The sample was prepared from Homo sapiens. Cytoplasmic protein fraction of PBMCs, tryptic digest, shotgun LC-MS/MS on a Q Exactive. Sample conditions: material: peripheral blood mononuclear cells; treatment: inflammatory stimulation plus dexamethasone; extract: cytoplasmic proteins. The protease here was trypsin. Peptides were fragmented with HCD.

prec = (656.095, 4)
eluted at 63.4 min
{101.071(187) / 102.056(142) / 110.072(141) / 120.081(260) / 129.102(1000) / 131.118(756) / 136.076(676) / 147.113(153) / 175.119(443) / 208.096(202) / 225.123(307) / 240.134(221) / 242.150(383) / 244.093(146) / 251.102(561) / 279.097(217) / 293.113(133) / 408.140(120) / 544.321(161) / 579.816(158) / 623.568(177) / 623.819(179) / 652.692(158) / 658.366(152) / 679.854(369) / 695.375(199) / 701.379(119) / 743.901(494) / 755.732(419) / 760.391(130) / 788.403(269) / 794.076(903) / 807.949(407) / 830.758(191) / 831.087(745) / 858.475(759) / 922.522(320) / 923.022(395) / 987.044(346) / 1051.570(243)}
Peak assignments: {"175.119": "y1", "544.321": "y4", "760.391": "y6", "579.816": "y9 2+", "679.854": "y11 2+", "743.901": "y12 2+", "807.949": "y13 2+", "858.475": "y14 2+", "922.522": "y15 2+", "987.044": "y16 2+", "658.366": "y16 3+", "1051.570": "y17 2+", "701.379": "y17 3+", "755.732": "y18 3+", "794.076": "y19 3+", "242.150": "b2", "225.123": "b2-NH3", "623.819": "b10-NH3 2+", "244.093": "internal QD", "251.102": "internal DY-CO", "279.097": "internal DY", "293.113": "internal YE", "408.140": "internal DYE", "101.071": "imm Q", "102.056": "imm E", "136.076": "imm Y", "923.022": "y15 2+ iso1"}
Best candidate: LQDYEEKTKKAERELSEQIQR
ID confidence: 0.99
Theoretical neutral mass: 2620.3457 Da; Explained intensity: 66%; Bond coverage: 13 of 20; Protein: Ezrin (EZR, P15311); Position in protein: 351-371; Species: Homo sapiens; Neutral mass: 2620.351 Da